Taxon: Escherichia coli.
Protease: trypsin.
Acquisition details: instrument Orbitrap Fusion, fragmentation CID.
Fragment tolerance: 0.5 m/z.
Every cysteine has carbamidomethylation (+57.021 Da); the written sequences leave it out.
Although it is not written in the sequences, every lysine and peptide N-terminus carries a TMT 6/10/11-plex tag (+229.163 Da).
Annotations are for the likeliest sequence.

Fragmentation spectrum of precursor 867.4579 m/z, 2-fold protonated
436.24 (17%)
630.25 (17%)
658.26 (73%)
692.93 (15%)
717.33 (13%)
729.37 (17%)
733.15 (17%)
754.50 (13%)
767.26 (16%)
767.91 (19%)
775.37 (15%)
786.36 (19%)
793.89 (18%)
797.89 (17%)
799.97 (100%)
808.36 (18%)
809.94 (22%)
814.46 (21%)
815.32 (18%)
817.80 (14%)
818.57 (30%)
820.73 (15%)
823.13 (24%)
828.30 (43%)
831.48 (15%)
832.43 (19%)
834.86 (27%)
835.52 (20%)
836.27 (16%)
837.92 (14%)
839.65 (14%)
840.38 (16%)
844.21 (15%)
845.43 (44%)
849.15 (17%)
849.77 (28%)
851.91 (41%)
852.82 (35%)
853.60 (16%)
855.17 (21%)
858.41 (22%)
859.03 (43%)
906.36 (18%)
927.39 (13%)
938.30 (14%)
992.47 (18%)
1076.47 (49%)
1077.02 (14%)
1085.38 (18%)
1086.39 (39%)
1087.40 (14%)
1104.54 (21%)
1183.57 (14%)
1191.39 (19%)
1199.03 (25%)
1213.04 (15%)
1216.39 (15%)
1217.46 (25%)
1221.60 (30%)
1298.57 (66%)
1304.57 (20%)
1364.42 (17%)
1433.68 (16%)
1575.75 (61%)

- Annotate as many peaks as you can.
  y3 at 436.24, a4 at 630.25, b4 at 658.26, y12++ at 717.33, b5 at 729.37, b6 at 828.30, parent-H2O++ at 858.41, y7 at 906.36, y9 at 1076.47, b9 at 1183.57, y10 at 1191.39, b10 at 1298.57, y11 at 1304.57, y12 at 1433.68

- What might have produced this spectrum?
  AELDAVNQLDFNR
Probability: 99%

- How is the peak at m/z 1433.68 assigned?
  Assignment for m/z 1433.68: y12, i.e. the last 12 residues (ELDAVNQLDFNR), charge 1+.

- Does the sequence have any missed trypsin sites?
  Zero.

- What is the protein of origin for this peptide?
  Uncharacterized protein YegU (yegU, P76418), residues 307 to 319.